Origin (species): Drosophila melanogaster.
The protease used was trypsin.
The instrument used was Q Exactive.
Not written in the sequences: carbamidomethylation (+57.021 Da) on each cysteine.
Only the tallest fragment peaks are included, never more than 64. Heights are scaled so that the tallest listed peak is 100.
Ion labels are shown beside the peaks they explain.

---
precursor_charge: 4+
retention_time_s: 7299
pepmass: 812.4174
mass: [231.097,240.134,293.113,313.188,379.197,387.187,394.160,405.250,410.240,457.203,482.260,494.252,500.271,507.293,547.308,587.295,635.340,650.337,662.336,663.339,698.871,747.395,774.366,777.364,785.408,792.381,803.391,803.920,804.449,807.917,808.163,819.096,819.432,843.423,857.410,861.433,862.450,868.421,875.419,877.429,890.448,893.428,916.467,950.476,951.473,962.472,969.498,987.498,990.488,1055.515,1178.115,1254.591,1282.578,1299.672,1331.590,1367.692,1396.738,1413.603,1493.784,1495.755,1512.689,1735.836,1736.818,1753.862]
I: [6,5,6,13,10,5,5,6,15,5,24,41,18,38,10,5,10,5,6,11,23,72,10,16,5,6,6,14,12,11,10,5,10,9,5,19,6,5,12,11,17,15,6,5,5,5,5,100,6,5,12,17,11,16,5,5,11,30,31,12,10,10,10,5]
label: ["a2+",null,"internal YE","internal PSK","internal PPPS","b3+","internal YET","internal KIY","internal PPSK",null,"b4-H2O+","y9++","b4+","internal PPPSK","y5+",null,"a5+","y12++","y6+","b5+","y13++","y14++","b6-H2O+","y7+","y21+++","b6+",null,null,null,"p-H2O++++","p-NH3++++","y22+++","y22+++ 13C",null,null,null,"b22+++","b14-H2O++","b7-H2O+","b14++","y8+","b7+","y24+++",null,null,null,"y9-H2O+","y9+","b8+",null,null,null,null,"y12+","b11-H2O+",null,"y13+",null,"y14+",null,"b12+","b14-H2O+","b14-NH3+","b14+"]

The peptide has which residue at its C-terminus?
That is lysine (K).

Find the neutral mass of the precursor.
(m/z − 1.00728) × 4 = 3245.640 Da.

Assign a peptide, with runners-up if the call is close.
EEKIYETPETEYKIPPPSKPLDDLSEAK
Assignment confidence: fairly high, 90%